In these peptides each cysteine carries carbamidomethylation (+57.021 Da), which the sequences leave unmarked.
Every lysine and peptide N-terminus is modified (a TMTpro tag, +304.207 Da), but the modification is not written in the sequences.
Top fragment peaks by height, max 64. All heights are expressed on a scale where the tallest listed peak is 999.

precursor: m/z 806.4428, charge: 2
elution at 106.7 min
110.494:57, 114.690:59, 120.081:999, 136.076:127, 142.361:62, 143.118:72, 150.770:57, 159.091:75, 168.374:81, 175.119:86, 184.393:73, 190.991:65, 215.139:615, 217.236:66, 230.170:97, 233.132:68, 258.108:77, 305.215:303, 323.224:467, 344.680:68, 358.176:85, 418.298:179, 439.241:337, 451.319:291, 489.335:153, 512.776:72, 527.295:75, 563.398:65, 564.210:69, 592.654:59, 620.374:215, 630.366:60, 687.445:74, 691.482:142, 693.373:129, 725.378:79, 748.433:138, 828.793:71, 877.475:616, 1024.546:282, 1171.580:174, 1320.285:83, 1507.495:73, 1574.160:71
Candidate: LAMQEFM(ox)ILPV
Confidence in the match: very high, 99%
Modified residues: oxidation on M7; Chemical formula: C68[13C]7H123N13[15N]2O19S2; Calculated monoisotopic mass: 1610.8737 Da; Precursor error: -1.6 ppm; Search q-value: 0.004; Neutral mass: 1610.871 Da; Residues whose order the peaks leave open: P10-V11
Assignments:
110.494:57 n/a, 114.690:59 n/a, 120.081:999 immonium F, 136.076:127 n/a, 142.361:62 n/a, 143.118:72 n/a, 150.770:57 n/a, 159.091:75 n/a, 168.374:81 n/a, 175.119:86 n/a, 184.393:73 n/a, 190.991:65 n/a, 215.139:615 y(2)+, 217.236:66 n/a, 230.170:97 n/a, 233.132:68 n/a, 258.108:77 QE internal, 305.215:303 intact tag, 323.224:467 n/a, 344.680:68 n/a, 358.176:85 n/a, 418.298:179 b(1)+, 439.241:337 n/a, 451.319:291 n/a, 489.335:153 b(2)+, 512.776:72 n/a, 527.295:75 n/a, 563.398:65 n/a, 564.210:69 n/a, 592.654:59 n/a, 620.374:215 b(3)+, 630.366:60 n/a, 687.445:74 n/a, 691.482:142 n/a, 693.373:129 n/a, 725.378:79 n/a, 748.433:138 b(4)+, 828.793:71 n/a, 877.475:616 b(5)+, 1024.546:282 b(6)+, 1171.580:174 b(7)+, 1320.285:83 n/a, 1507.495:73 n/a, 1574.160:71 n/a

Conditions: Sampled organism(s): Homo sapiens. Protein cleavage by trypsin. Setup: Orbitrap Exploris 480, HCD.